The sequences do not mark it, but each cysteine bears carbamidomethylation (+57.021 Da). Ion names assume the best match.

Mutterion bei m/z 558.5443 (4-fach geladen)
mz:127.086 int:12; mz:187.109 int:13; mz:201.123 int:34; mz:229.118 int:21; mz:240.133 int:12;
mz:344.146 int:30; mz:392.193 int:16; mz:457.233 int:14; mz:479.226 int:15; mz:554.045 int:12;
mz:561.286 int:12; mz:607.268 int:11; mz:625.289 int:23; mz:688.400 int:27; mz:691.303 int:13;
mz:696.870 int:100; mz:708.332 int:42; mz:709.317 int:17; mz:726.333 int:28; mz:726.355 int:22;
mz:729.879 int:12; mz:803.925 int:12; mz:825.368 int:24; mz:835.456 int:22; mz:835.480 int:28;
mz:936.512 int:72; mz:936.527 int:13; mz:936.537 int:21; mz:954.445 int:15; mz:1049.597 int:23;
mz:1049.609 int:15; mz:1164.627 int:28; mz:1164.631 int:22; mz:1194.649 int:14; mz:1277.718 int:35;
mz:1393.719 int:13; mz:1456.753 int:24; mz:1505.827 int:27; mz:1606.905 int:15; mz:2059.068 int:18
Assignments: 127.086 is a2, 201.123 is internal LD-CO, 229.118 is internal LD, 344.146 is internal DLD, 392.193 is b5-H2O, 479.226 is b6-H2O, 554.045 is precursor-H2O^4+, 625.289 is b7, 688.400 is y6, 696.870 is y12^2+, 708.332 is b8-H2O, 709.317 is b8-NH3, 726.333 is b8, 803.925 is y14^2+, 835.456 is y7, 936.512 is y8, 954.445 is b10, 1049.597 is y9, 1164.627 is y10, 1277.718 is y11, 1505.827 is y13, 2059.068 is y19-H2O
ID: GPGPTSQTLDLDITFEGVQKK
Confidence: fairly confident
Also possible: none found
PTMs: none
Molecular formula: C98H159N25O34
Theoretical neutral mass: 2230.1481 Da
Matched intensity: 68%
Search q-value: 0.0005
Observed mass: 2230.148 Da
Order not shown by the fragments: G1-Q7, E16-K21

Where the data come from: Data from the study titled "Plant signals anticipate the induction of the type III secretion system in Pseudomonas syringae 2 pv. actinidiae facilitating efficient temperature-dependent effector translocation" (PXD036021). Sample species: Pseudomonas syringae. Sample conditions: material: culture supernatant (secretome); medium: hrp-inducing minimal medium (HIM). Proteins were cut into peptides with trypsin. Spectra were acquired on TripleTOF 5600.